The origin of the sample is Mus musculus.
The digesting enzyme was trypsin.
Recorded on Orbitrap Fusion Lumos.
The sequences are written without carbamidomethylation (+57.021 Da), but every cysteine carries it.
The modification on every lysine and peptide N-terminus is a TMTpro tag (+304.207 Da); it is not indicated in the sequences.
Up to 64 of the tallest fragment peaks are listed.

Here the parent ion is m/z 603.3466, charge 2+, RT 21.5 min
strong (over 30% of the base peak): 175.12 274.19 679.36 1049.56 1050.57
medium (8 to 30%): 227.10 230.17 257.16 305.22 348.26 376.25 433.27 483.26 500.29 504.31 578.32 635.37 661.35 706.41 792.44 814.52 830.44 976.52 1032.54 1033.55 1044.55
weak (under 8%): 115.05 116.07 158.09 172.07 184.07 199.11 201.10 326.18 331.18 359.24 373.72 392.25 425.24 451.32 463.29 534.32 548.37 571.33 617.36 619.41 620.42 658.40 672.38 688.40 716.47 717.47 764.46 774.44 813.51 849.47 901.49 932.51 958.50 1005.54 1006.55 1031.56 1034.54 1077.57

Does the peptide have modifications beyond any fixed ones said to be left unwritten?
No, there is none to report.

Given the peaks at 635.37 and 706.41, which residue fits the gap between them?
The difference is 71.04, which corresponds to alanine (A), residue mass 71.04.

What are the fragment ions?
158.09: y1-NH3
175.12: y1
257.16: y2-NH3
274.19: y2
305.22: cleaved tag
326.18: internal-PEV
348.26: a1
376.25: b1
483.26: y4-NH3
500.29: y4
534.32: b3
571.33: y5
617.36: b4-H2O
635.37: b4
672.38: y6
688.40: b5-H2O
706.41: b5
830.44: y8
932.51: b7

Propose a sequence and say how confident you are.
1. ASATAPEVR - 99%

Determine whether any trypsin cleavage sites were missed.
No missed cleavages.

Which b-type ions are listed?
b1, b3, b4, b5 and b7.

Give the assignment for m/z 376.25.
m/z 376.25 is labelled b1, which refers to the first residue (A), charge 1+.